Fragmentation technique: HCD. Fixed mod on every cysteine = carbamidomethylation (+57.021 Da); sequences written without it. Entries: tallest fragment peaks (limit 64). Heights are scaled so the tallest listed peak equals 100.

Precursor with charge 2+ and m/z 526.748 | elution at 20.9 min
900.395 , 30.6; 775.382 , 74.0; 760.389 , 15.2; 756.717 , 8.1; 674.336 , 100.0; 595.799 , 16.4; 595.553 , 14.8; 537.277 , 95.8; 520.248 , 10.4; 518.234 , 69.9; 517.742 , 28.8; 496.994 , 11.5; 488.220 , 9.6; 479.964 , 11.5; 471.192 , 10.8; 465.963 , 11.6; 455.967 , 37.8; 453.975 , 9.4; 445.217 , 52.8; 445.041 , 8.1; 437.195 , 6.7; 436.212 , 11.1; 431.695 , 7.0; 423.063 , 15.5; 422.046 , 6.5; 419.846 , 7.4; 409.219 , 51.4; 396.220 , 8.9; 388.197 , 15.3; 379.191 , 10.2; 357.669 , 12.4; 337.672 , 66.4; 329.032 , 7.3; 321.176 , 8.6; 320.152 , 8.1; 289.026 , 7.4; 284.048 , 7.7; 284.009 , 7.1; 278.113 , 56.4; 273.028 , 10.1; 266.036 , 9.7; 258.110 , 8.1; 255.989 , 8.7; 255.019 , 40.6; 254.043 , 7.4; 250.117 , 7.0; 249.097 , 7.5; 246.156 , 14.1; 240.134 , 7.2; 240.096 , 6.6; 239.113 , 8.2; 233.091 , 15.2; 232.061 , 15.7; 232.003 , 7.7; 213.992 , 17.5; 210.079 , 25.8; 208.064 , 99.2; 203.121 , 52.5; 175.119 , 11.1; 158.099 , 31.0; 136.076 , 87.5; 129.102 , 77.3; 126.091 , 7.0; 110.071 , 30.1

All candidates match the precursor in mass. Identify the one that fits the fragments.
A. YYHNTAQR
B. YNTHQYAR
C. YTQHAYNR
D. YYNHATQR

B, that is, YNTHQYAR. Match counts for b and y ions: 2 for A, 10 for B, 2 for C and 2 for D.

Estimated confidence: high, 99%
What each peak is: y1 +R (175.12), y2 +A (246.16), y3 +Y (409.22), y4 +Q (537.28), y5 +H (674.34), y5++ (337.67), y6 +T (775.38), y6++ (388.20), y7++ +N (445.22), b2 +YN (278.11), y4-NH3 (520.25), y6-H2O++ (379.19), y7-H2O++ (436.21), a2 (250.12), prec-H2O++ (517.74), prec-NH3++ (518.23), int(TH) (239.11), H immonium (110.07), Y immonium (136.08)